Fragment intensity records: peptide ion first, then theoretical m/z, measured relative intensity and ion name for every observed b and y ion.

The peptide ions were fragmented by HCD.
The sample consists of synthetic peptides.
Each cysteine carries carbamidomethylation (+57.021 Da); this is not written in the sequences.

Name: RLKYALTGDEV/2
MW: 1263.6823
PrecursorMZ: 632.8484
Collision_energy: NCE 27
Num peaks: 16
118.086 8 y1
247.129 8 y2
270.192 3 b2
362.156 5 y3
398.287 10 b3
423.763 5 b7++
452.274 5 b8++
509.788 100 b9++
520.225 15 y5
561.351 13 b4
574.309 90 b10++
745.472 51 b6
846.520 23 b7
903.541 15 b8
1018.568 41 b9
1147.611 15 b10

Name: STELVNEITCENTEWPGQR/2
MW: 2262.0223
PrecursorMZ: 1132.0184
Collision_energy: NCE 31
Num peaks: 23
175.119 7 y1
189.087 4 b2
318.130 22 b3
360.199 5 y3
431.214 20 b4
457.252 100 y4
530.282 8 b5
643.331 34 y5
644.325 11 b6
772.374 7 y6
773.368 13 b7
873.421 8 y7
886.452 1 b8
987.464 14 y8
1116.507 11 y9
1276.537 18 y10
1377.585 37 y11
1490.669 15 y12
1491.663 10 b13
1619.712 5 y13
1620.706 6 b14
1733.755 9 y14
1832.823 2 y15

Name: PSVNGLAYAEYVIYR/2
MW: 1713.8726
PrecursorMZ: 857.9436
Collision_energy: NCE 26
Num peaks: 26
175.119 8 y1
185.092 20 b2
284.160 20 b3
338.182 14 y2
398.203 23 b4
451.266 17 y3
455.225 6 b5
568.309 22 b6
639.346 18 b7
713.398 16 y5
765.901 6 y13++
802.409 12 b8
842.441 26 y6
873.446 6 b9
913.478 55 y7
1002.489 5 b10
1076.541 91 y8
1147.578 100 y9
1165.552 2 b11
1260.662 15 y10
1264.621 3 b12
1317.684 32 y11
1377.705 2 b13
1431.727 32 y12
1530.795 3 y13
1617.827 5 y14

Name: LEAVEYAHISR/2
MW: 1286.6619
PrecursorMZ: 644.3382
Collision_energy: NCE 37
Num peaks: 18
175.119 12 y1
243.134 100 b2
262.151 16 y2
292.169 3 y5++
314.171 50 b3
373.701 5 y6++
375.235 13 y3
413.239 2 b4
438.222 4 y7++
487.756 4 y8++
512.294 25 y4
523.275 3 y9++
583.331 32 y5
746.394 50 y6
875.437 64 y7
974.505 23 y8
1045.542 40 y9
1174.585 8 y10

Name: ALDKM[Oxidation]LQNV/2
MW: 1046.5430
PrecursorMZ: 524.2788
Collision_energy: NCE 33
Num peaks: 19
118.086 24 y1
185.128 100 b2
232.129 85 y2
288.147 3 b5++
300.155 19 b3
344.689 7 b6++
360.188 9 y3
408.718 11 b7++
428.250 30 b4
465.739 7 b8++
473.272 3 y4
488.760 2 y8++
575.286 49 b5
620.307 3 y5
688.370 65 b6
816.428 47 b7
863.429 50 y7
930.471 11 b8
976.513 2 y8

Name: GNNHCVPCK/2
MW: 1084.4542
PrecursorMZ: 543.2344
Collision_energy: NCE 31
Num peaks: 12
147.113 15 y1
172.072 10 b2
307.143 26 y2
400.681 10 y6++
404.196 100 y3
423.173 10 b4
503.265 6 y4
583.204 27 b5
663.295 14 y5
682.273 57 b6
800.354 12 y6
914.397 7 y7

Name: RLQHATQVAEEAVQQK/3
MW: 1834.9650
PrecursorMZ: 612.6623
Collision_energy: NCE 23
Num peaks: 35
147.113 8 y1
268.159 4 b4++
275.171 8 y2
303.677 10 b5++
354.201 14 b6++
403.230 16 y3
418.230 64 b7++
451.733 2 y8++
467.764 100 b8++
501.267 4 y9++
502.298 16 y4
503.283 68 b9++
535.310 8 b4
565.296 6 y10++
567.804 38 b10++
573.336 22 y5
606.347 12 b5
615.820 4 y11++
632.326 42 b11++
667.844 44 b12++
702.378 26 y6
707.395 8 b6
717.378 20 b13++
719.868 4 y13++
781.408 18 b14++
831.421 48 y7
835.453 8 b7
845.437 12 b15++
902.458 72 y8
934.522 6 b8
1001.526 24 y9
1005.559 4 b9
1129.585 8 y10
1230.632 6 y11
1301.670 2 y12